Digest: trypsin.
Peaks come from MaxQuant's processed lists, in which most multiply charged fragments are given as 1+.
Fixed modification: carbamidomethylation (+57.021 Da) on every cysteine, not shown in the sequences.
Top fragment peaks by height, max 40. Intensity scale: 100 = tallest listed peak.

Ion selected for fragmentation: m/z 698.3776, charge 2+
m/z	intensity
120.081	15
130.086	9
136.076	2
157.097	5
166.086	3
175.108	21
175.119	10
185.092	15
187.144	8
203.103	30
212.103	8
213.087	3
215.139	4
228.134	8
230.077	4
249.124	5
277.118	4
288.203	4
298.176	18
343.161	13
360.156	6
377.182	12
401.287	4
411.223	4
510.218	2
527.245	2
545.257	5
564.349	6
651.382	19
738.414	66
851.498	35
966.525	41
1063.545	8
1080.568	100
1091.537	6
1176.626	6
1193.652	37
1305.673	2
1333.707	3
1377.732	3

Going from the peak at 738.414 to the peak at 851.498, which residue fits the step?
With a residue mass of 113.084, leucine or isoleucine (L/I) matches the gap of 113.084.

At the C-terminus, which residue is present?
Residue: arginine (R).

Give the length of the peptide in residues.
Its length is 12 residues.

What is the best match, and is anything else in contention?
TTINDLSSYLLR
Confidence in the match: 99%

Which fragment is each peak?
136.076 = imm. Y | 175.108 = a2 | 175.119 = y1 | 185.092 = b2-H2O | 187.144 = internal-TI-CO | 203.103 = b2 | 215.139 = internal-TI | 228.134 = internal-IN | 230.077 = internal-ND | 288.203 = y2 | 298.176 = b3-H2O | 343.161 = internal-IND | 401.287 = y3 | 527.245 = b5-H2O | 545.257 = b5 | 564.349 = y4 | 651.382 = y5 | 738.414 = y6 | 851.498 = y7 | 966.525 = y8 | 1063.545 = y9-NH3 | 1080.568 = y9 | 1176.626 = y10-NH3 | 1193.652 = y10